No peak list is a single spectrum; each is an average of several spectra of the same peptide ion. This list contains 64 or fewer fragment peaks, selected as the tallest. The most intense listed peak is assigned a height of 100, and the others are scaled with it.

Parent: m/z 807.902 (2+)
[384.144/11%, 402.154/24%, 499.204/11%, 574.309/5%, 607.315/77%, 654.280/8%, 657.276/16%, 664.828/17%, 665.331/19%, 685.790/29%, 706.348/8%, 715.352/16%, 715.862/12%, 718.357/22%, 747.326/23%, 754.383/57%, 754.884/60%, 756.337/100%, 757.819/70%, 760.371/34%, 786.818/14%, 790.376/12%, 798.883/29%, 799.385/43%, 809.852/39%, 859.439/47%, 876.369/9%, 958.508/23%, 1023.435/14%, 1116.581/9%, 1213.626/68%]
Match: GQTDPGTVVDANIAEK (confidence 0.99)
Chemical formula: C67H111N19O27 | Calculated mass: 1613.7897 Da | Explained intensity: 61% | Bonds covered: 8 of 15 | Order not fixed by the main ion series: G1-Q2, G6-T7, D10-A11, N12-K16
Peak identities: y5 = 574.309, y7 = 760.371, y8 = 859.439, y9 = 958.508, y11 = 1116.581, y12 = 1213.626, y12²⁺ = 607.315, y13²⁺ = 664.828, y14²⁺ = 715.352, b4 = 402.154, b5 = 499.204, b7 = 657.276, b8 = 756.337, y14-H2O²⁺ = 706.348, b4-H2O = 384.144, p-H2O²⁺ = 798.883, p-NH3²⁺ = 799.385, y13²⁺ 13C = 665.331, y14²⁺ 13C = 715.862

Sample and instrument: The sample was sourced from Zea mays. The fragmentation method was CID.